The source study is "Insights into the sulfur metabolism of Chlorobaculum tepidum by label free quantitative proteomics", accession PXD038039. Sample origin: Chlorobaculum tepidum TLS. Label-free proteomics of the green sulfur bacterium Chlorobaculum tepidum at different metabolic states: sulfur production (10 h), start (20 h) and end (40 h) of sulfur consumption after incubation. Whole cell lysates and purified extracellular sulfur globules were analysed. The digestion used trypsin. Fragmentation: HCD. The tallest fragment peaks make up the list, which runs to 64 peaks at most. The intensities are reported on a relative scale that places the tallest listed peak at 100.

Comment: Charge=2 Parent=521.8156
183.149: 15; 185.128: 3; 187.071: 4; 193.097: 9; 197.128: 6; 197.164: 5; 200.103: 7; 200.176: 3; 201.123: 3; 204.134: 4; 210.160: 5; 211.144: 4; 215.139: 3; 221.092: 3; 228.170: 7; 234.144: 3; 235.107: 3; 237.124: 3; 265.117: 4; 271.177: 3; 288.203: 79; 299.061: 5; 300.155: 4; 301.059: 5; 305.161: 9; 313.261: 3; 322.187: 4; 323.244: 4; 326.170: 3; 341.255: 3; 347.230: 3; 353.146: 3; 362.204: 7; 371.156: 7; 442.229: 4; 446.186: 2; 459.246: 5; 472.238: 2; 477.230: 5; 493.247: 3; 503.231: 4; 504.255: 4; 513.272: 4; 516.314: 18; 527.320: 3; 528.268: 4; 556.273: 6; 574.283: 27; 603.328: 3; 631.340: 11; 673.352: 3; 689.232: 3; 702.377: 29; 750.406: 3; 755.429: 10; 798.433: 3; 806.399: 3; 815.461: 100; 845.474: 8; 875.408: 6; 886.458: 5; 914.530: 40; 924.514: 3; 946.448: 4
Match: KVLADLDLR
Confidence: secure
Monoisotopic mass: 1041.6182 Da | Bonds covered: 6 of 8 | Taxon: Chlorobaculum tepidum | Observed mass: 1041.617 Da | Residues whose order the peaks leave open: L6-D7, L8-R9
Fragment assignments:
| m/z | ion |
|---|---|
| 288.203 | y2 +LR |
| 516.314 | y4 +LD |
| 631.340 | y5 +D |
| 702.377 | y6 +A |
| 815.461 | y7 +L |
| 914.530 | y8 +V |
| 228.170 | b2 +KV |
| 341.255 | b3 +L |
| 527.320 | b5 +AD |
| 755.429 | b7 +LD |
| 271.177 | y2-NH3 |
| 798.433 | y7-NH3 |
| 210.160 | b2-H2O |
| 211.144 | b2-NH3 |
| 323.244 | b3-H2O |
| 200.176 | a2 |
| 313.261 | a3 |
| 185.128 | int. LA |
| 187.071 | int. AD |
| 300.155 | int. LAD |